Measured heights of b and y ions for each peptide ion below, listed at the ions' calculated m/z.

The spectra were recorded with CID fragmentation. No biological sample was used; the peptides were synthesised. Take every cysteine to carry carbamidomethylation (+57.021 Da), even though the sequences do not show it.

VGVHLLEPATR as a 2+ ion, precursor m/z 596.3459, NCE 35
175.12 3 y1
256.17 1 b3
276.17 4 y2
310.20 1 b6(2+)
347.20 4 y3
393.22 22 b4
400.24 1 y7(2+)
423.25 1 b8(2+)
444.26 61 y4
458.77 2 b9(2+)
468.77 78 y8(2+)
506.31 53 b5
509.29 3 b10(2+)
518.30 21 y9(2+)
546.81 14 y10(2+)
573.30 54 y5
619.39 28 b6
686.38 100 y6
748.44 39 b7
799.47 65 y7
845.49 1 b8
916.53 6 b9
936.53 10 y8
1017.57 7 b10
1035.59 1 y9

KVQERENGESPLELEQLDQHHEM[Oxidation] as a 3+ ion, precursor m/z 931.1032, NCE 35
285.11 1 y4(2+)
295.10 2 y2
321.19 1 b5(2+)
349.14 1 y5(2+)
356.23 3 b3
406.65 2 y6(2+)
432.15 22 y3
442.73 1 b7(2+)
463.20 2 y7(2+)
471.24 1 b8(2+)
485.27 4 b4
527.22 10 y8(2+)
535.76 7 b9(2+)
569.21 18 y4
579.28 10 b10(2+)
591.75 5 y9(2+)
627.81 8 b11(2+)
641.37 6 b5
648.29 14 y10(2+)
684.35 27 b12(2+)
697.27 25 y5
712.81 12 y11(2+)
748.87 61 b13(2+)
769.35 4 y12(2+)
770.42 12 b6
805.41 29 b14(2+)
812.30 60 y6
817.88 25 y13(2+)
861.39 49 y14(2+)
869.93 51 b15(2+)
884.46 14 b7
925.38 1 y7
933.96 4 b16(2+)
941.48 5 b8
954.43 6 y16(2+)
990.51 48 b17(2+)
1011.45 7 y17(2+)
1048.02 100 b18(2+)
1053.44 20 y8
1070.52 37 b9
1075.97 1 y18(2+)
1112.05 31 b19(2+)
1154.02 16 y19(2+)
1157.55 27 b10
1180.58 51 b20(2+)
1182.48 38 y9
1218.54 4 y20(2+)
1249.11 42 b21(2+)
1254.61 4 b11
1282.57 5 y21(2+)
1295.57 25 y10
1313.63 9 b22(2+)
1332.10 2 y22(2+)
1367.69 9 b12
1424.61 11 y11
1496.73 10 b13
1537.70 2 y12
1609.82 7 b14
1634.75 4 y13
1721.78 3 y14
1738.86 5 b15
1850.82 1 y15
1866.92 1 b16
1907.84 1 y16

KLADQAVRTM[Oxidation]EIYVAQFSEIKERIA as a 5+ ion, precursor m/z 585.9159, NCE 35
180.12 1 y3(2+)
203.14 1 y2
242.19 1 b2
243.83 1 y6(3+)
278.66 1 b5(2+)
294.84 1 b8(3+)
308.69 1 y5(2+)
313.22 1 b3
314.18 2 b6(2+)
328.53 1 b9(3+)
359.24 1 y3
363.71 1 b7(2+)
365.23 2 y6(2+)
377.54 1 b10(3+)
407.56 2 y10(3+)
420.55 4 b11(3+)
428.25 1 b4
429.76 2 y7(2+)
431.24 5 y11(3+)
441.76 1 b8(2+)
458.25 14 b12(3+)
464.26 13 y12(3+)
473.27 5 y8(2+)
488.28 2 y4
492.29 1 b9(2+)
512.60 20 b13(3+)
545.62 15 b14(3+)
546.81 11 y9(2+)
556.31 9 b5
556.31 9 y14(3+)
565.80 6 b10(2+)
569.30 16 b15(3+)
599.32 1 y15(3+)
610.84 28 y10(2+)
611.99 4 b16(3+)
616.38 1 y5
627.35 2 b6
630.32 62 b11(2+)
646.35 63 y11(2+)
648.34 2 y16(3+)
661.01 2 b17(3+)
686.87 53 b12(2+)
690.02 3 b18(3+)
695.89 46 y12(2+)
726.41 1 b7
729.46 2 y6
767.08 5 y19(3+)
768.40 47 b13(2+)
777.42 100 y13(2+)
790.75 4 y20(3+)
813.43 2 b21(3+)
817.93 20 b14(2+)
833.44 4 y21(3+)
833.96 4 y14(2+)
853.45 2 b15(2+)
856.44 1 b22(3+)
858.50 1 y7
871.78 1 y22(3+)
882.52 1 b8
895.46 1 y23(3+)
898.48 1 y15(2+)
908.48 1 b23(3+)
917.48 1 b16(2+)
933.16 1 y24(3+)
945.54 1 y8
946.17 1 b24(3+)
972.00 1 y16(2+)
983.56 1 b9
1022.52 1 y17(2+)
1034.53 1 b18(2+)
1092.60 1 y9
1099.05 1 b19(2+)
1100.58 1 y18(2+)
1130.60 1 b10
1220.66 1 y10
1291.70 1 y11
1307.17 1 y22(2+)

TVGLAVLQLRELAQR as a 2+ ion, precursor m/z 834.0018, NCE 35
258.14 10 b3
303.18 10 y2
371.23 10 b4
374.21 16 y3
442.27 18 b5
443.27 6 y7(2+)
487.30 85 y4
507.30 6 y8(2+)
526.33 2 b10(2+)
541.33 18 b6
563.84 11 y9(2+)
613.37 13 y10(2+)
616.34 57 y5
647.40 5 b12(2+)
648.89 23 y11(2+)
654.42 7 b7
705.43 21 y12(2+)
733.94 48 y13(2+)
772.44 15 y6
782.48 9 b8
783.48 42 y14(2+)
885.53 30 y7
895.56 8 b9
1013.59 10 y8
1051.66 45 b10
1126.67 35 y9
1180.70 98 b11
1225.74 10 y10
1293.79 41 b12
1296.77 5 y11
1364.83 43 b13
1409.86 1 y12
1466.88 7 y13
1492.88 100 b14
1565.95 1 y14

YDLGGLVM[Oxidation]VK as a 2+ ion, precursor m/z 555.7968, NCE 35
246.18 4 y2
279.10 43 b2
303.19 1 y5(2+)
360.21 1 y7(2+)
392.18 19 b3
393.22 27 y3
416.75 26 y8(2+)
449.20 11 b4
474.27 1 y9(2+)
492.29 45 y4
506.22 5 b5
605.37 12 y5
619.31 19 b6
662.39 39 y6
718.38 13 b7
719.41 100 y7
832.50 78 y8
865.41 6 b8
947.52 9 y9
964.48 9 b9

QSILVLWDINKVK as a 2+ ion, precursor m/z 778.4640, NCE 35
246.18 4 y2
329.18 11 b3
374.28 2 y3
442.27 5 b4
451.76 1 y7(2+)
488.32 8 y4
508.30 10 y8(2+)
541.33 8 b5
557.83 4 y9(2+)
601.40 39 y5
614.38 11 y10(2+)
654.42 10 b6
655.88 3 b11(2+)
670.92 19 y11(2+)
705.41 10 b12(2+)
714.43 48 y12(2+)
716.43 36 y6
840.50 6 b7
902.51 77 y7
955.52 11 b8
1015.59 100 y8
1068.61 3 b9
1114.66 43 y9
1182.65 4 b10
1227.75 24 y10
1310.75 5 b11
1340.83 6 y11
1409.82 15 b12
1427.86 1 y12

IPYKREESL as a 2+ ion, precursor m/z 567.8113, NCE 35
211.14 2 b2
219.13 1 y2
317.16 1 y5(2+)
348.18 1 y3
374.21 1 b3
381.21 1 y6(2+)
394.23 1 b6(2+)
458.75 5 b7(2+)
462.74 8 y7(2+)
502.26 12 b8(2+)
502.30 12 b4
511.27 100 y8(2+)
633.32 4 y5
658.40 1 b5
761.42 5 y6
787.45 1 b6
916.49 1 b7
924.48 8 y7
1003.52 1 b8
1021.53 4 y8

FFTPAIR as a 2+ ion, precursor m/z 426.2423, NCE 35
175.12 3 y1
228.65 1 y4(2+)
279.17 4 y5(2+)
288.20 2 y2
295.14 51 b2
352.71 1 y6(2+)
359.24 2 y3
396.19 35 b3
456.29 48 y4
493.24 2 b4
557.34 100 y5
564.28 1 b5
677.37 1 b6
704.41 4 y6

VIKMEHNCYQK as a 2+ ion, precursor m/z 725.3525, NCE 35
213.16 1 b2
275.17 2 y2
301.17 1 b5(2+)
341.25 1 b3
425.19 1 y6(2+)
426.72 1 b7(2+)
438.23 5 y3
472.30 10 b4
489.71 1 y7(2+)
506.74 1 b8(2+)
555.23 5 y8(2+)
588.27 4 b9(2+)
598.27 13 y4
601.34 12 b5
619.28 100 y9(2+)
652.30 23 b10(2+)
675.82 21 y10(2+)
712.31 26 y5
738.40 14 b6
849.37 34 y6
852.44 8 b7
978.41 31 y7
1012.47 6 b8
1109.45 48 y8
1175.53 10 b9
1237.55 13 y9
1303.59 10 b10
1350.63 1 y10

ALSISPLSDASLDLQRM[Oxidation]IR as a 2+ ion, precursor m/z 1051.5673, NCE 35
385.24 7 b4
435.24 2 y3
472.28 5 b5
569.33 5 b6
574.32 3 y9(2+)
591.34 4 y4
609.83 62 y10(2+)
667.35 7 y11(2+)
682.41 8 b7
710.86 3 y12(2+)
719.40 5 y5
767.41 8 y13(2+)
769.45 41 b8
815.93 7 y14(2+)
832.48 100 y6
834.45 16 b16(2+)
859.45 11 y15(2+)
884.47 50 b9
915.99 8 y16(2+)
947.51 7 y7
955.51 8 b10
959.51 14 y17(2+)
964.51 3 b18(2+)
1060.59 1 y8
1147.63 3 y9
1155.63 41 b12
1218.66 78 y10
1270.65 34 b13
1333.69 3 y11
1383.74 2 b14
1420.72 1 y12
1511.80 2 b15
1630.86 3 y14
1667.90 4 b16
1717.89 1 y15
1814.93 1 b17
1830.97 1 y16
1928.02 4 b18

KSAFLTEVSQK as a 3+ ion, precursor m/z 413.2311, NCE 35
138.09 1 y2(2+)
144.09 1 b3(2+)
147.11 8 y1
181.61 3 y3(2+)
216.13 3 b2
231.14 23 y4(2+)
274.17 12 b5(2+)
275.17 7 y2
287.17 26 b3
295.66 20 y5(2+)
324.69 63 b6(2+)
346.18 90 y6(2+)
362.20 87 y3
389.21 56 b7(2+)
434.24 34 b4
438.74 32 b8(2+)
461.27 100 y4
476.26 3 y8(2+)
482.26 61 b9(2+)
511.78 4 y9(2+)
546.29 65 b10(2+)
547.32 88 b5
555.30 5 y10(2+)
590.31 72 y5
648.37 22 b6
691.36 29 y6
777.41 26 b7
804.45 1 y7
876.48 1 b8
963.51 1 b9

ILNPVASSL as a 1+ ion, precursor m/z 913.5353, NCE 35
306.17 1 y3
341.22 5 b3
377.20 1 y4
438.27 2 b4
476.27 2 y5
537.34 30 b5
573.32 100 y6
608.38 59 b6
687.37 39 y7
695.41 46 b7
782.44 54 b8
800.45 2 y8

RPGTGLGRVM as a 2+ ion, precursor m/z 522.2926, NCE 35
150.06 1 y1
235.13 1 b5(2+)
249.13 6 y2
254.16 10 b2
288.17 1 y5(2+)
311.18 3 b3
320.18 2 b7(2+)
367.20 4 y7(2+)
395.72 3 y8(2+)
398.23 100 b8(2+)
405.23 2 y3
412.23 4 b4
444.24 12 y9(2+)
447.77 20 b9(2+)
462.25 12 y4
469.25 10 b5
575.33 2 y5
582.34 10 b6
632.35 6 y6
639.36 9 b7
733.40 4 y7
790.42 14 y8
795.46 1 b8
887.48 46 y9
894.53 1 b9